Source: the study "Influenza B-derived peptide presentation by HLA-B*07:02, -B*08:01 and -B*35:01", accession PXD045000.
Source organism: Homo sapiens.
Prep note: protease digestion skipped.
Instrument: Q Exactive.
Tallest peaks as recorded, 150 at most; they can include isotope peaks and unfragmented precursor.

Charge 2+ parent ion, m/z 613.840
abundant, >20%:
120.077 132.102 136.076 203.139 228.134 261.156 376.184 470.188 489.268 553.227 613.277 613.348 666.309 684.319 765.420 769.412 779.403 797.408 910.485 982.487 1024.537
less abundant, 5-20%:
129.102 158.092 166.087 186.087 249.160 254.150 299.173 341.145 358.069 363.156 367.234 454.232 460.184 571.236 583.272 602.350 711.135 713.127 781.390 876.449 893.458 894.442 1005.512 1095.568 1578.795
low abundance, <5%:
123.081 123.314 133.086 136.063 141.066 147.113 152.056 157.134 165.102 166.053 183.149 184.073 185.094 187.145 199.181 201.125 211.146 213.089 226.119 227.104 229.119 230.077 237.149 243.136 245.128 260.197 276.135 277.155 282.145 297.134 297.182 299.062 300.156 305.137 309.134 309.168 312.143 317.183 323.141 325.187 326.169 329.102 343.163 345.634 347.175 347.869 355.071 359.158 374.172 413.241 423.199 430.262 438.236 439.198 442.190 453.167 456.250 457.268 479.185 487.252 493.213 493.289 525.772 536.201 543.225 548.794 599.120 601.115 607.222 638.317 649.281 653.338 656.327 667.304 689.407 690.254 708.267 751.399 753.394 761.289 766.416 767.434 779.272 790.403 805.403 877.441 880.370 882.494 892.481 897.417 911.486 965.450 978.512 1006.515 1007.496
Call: IPNEETILNAL
Certainty: 0.98
Molecular formula: C54H91N13O19 | Theoretical neutral mass: 1225.6554 Da | Intensity explained: 37% | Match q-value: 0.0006 | Protein: Kelch-like protein 5 (KLHL5, Q96PQ7) | Species: Homo sapiens | Observed mass: 1225.665 Da | Order not fixed by the main ion series: I1-P2
Peak assignments:
ion	m/z
y1	132.102
a2	183.149
y2	203.139
b2	211.146
y3-H2O	299.173
y3-NH3	300.156
y3	317.183
b3	325.187
PNE internal	341.145
y4-NH3	413.241
y4	430.262
b4	454.232
ETIL internal	457.268
PNEE internal	470.188
PNEET internal	571.236
b5	583.272
a6	656.327
b6-H2O	666.309
b6	684.319
a7	769.412
b7	797.408
a8	882.494
b8-H2O	892.481
b8-NH3	893.458
b8	910.485
b8 isotope	911.486
b9-NH3	1007.496
b9	1024.537
b10	1095.568